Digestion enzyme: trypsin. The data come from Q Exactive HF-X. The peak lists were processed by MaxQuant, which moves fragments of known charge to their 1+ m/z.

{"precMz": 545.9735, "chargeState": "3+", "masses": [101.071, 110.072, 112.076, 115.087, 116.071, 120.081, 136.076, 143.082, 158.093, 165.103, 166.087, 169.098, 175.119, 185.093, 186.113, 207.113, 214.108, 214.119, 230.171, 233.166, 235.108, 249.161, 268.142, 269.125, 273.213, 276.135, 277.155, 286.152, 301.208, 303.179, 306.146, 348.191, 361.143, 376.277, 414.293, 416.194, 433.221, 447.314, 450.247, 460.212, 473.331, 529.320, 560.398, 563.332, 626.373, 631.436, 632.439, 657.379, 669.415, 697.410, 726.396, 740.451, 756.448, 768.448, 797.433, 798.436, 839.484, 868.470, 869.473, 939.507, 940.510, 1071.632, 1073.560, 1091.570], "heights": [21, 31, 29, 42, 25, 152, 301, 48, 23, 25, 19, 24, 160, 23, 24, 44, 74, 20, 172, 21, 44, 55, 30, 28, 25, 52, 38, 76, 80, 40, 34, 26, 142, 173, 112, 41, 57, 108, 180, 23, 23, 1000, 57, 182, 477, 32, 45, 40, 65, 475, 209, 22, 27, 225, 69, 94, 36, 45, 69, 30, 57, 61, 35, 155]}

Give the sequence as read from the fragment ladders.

The 3+ precursor ion, m/z 545.9735, has neutral mass 1634.899 Da.

In the y series, reading runs from the C-terminus and begins at water plus a proton (19.018):
y1 175.119: +156.101 = R
y2 303.179: +128.060 = Q
y3 450.247: +147.068 = F
y4 563.332: +113.085 = L/I
y5 726.396: +163.064 = Y
y6 797.433: +71.037 = A
y7 868.470: +71.037 = A
y8 939.507: +71.037 = A
MH+ minus the last y ion: 696.40 = a gap, left open

b series (read from the N-terminus; start 1.007, a proton):
b1 301.208: +300.201 = A with the terminal +229.16
b2 414.293: +113.085 = L/I
b3 529.320: +115.027 = D
b4 626.373: +97.053 = P
b5 697.410: +71.037 = A
b6 768.448: +71.038 = A
b7 839.484: +71.036 = A

Peptide: (tmt)-ALDPAAAAYLFQR | calculated mass: 1634.898 Da. Telling L from I takes more than these masses.

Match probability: 99%
Fragment assignments: immonium Q (101.071); AA-CO internal (115.087); immonium F (120.081); immonium Y (136.076); AA internal (143.082); y(1)-NH3 (158.093); PA internal (169.098); y(1) (175.119); AY-CO internal (207.113); AAA internal (214.119); cleaved tag (230.171); AY internal (235.108); YL-CO internal (249.161); a(1) (273.213); FQ internal (276.135); YL internal (277.155); y(2)-NH3 (286.152); b(1) (301.208); y(2) (303.179); AAY internal (306.146); AYL internal (348.191); b(2) (414.293); y(3)-NH3 (433.221); y(3) (450.247); b(3) (529.320); y(4) (563.332); b(4) (626.373); a(5) (669.415); b(5) (697.410); y(5) (726.396); a(6) (740.451); b(6) (768.448); y(6) (797.433); b(7) (839.484); y(7) (868.470); y(8) (939.507)